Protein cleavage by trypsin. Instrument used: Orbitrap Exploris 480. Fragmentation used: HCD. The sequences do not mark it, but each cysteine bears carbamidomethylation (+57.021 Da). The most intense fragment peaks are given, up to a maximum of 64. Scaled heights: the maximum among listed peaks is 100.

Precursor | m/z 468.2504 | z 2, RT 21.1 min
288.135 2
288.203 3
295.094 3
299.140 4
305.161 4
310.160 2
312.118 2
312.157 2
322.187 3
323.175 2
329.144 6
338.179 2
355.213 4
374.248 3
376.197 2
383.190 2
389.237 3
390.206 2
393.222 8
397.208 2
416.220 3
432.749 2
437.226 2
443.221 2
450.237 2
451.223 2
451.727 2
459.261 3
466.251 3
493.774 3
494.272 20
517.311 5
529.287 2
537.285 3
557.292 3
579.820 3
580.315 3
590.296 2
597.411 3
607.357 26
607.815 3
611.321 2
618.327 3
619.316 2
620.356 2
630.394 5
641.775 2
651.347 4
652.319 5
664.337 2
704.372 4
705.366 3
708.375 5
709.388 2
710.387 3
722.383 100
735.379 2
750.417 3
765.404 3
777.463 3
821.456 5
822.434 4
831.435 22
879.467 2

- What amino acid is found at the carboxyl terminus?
  R, that is, arginine.

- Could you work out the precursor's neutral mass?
  934.486 Da. Working: subtract the proton mass 1.00728 from the m/z, then multiply by 2.

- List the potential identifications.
  - NVDLTAFR 0.99

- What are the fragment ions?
  m/z 305.161: y2-NH3
m/z 312.118: b3-NH3
m/z 322.187: y2
m/z 329.144: b3
m/z 376.197: y3-NH3
m/z 393.222: y3
m/z 494.272: y4
m/z 607.357: y5
m/z 704.372: y6-H2O
m/z 722.383: y6
m/z 821.456: y7

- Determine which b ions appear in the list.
  b3.